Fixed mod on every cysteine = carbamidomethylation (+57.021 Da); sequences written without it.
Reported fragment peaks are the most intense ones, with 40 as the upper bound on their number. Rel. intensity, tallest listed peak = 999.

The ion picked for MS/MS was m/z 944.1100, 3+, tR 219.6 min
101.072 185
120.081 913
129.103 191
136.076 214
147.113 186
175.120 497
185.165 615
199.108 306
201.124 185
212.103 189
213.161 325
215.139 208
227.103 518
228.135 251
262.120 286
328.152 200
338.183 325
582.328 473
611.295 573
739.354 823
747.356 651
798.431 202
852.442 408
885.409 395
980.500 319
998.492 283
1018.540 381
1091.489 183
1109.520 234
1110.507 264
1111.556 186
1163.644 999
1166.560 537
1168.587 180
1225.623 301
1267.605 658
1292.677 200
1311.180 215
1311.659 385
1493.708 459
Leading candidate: GAFNFDQETVINPETGEQIQSWYR selected as M+1, leaning, 80%; else GAFNFDQETVIN(+0.98)PETGEQIQSWYR, doubtful, 5%
Deamidation and a 13C precursor both add about 1 Da.
Protein: Dipeptidyl peptidase 3 (DPP3, Q9NY33)
Species: Homo sapiens
Neutral mass: 2829.308 Da (M+1 peak)
Fragment assignments, taking the likeliest candidate: 101.072 [a2]; 120.081 [immonium F]; 136.076 [immonium Y]; 175.120 [y1]; 185.165 [int VI-CO]; 199.108 [int PE-CO]; 201.124 [int TV]; 212.103 [int NP]; 213.161 [int VI]; 227.103 [int PE]; 228.135 [int IN]; 262.120 [int FN]; 328.152 [int PET]; 338.183 [y2]; 611.295 [y4]; 739.354 [y5]; 747.356 [y12 2+]; 852.442 [y6]; 980.500 [y7]; 1091.489 [b10-H2O]; 1166.560 [y9]; 1267.605 [y10]; 1493.708 [y12]

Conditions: The sample originates from Homo sapiens. Sample details: material: cells; extract: HLA class I bound peptides (immunoprecipitation); fraction: SCX fraction 2. Precursors were fragmented using HCD.